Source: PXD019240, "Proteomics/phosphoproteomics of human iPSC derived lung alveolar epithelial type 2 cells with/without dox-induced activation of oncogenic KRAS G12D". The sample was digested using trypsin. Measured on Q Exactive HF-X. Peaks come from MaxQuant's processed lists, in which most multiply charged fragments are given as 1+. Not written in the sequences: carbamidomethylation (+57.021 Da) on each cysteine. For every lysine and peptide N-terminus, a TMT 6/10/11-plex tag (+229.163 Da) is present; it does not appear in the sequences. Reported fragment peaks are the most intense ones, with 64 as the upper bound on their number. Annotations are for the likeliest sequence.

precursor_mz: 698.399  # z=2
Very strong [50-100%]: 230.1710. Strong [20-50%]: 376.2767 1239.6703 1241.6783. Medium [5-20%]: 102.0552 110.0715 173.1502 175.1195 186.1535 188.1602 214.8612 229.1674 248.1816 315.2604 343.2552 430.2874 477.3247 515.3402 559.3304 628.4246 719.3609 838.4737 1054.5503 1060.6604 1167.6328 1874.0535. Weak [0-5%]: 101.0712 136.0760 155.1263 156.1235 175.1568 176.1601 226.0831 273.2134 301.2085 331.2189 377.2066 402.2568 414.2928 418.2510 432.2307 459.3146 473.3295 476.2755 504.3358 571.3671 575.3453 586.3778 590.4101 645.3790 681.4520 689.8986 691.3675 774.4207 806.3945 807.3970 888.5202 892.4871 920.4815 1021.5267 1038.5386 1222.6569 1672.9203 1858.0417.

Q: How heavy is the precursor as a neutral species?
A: Computed: 1394.783 Da. Method: (m/z − 1.00728) × 2.

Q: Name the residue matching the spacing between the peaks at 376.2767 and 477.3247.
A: The spacing comes out at 101.0480. That corresponds to threonine (T), residue mass 101.0477.

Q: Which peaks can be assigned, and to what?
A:
102.0552 → imm. E
230.1710 → tag ion
315.2604 → a1
343.2552 → b1
376.2767 → y1
430.2874 → b2
459.3146 → y2-H2O
477.3247 → y2
559.3304 → b3
590.4101 → y3
691.3675 → a4
719.3609 → b4
806.3945 → b5

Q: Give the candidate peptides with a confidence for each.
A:
1. LSECSLTK, probability 0.99

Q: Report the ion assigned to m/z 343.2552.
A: Ion: b1. m/z: 343.2552. Corresponds to the first residue (L), charge 1+.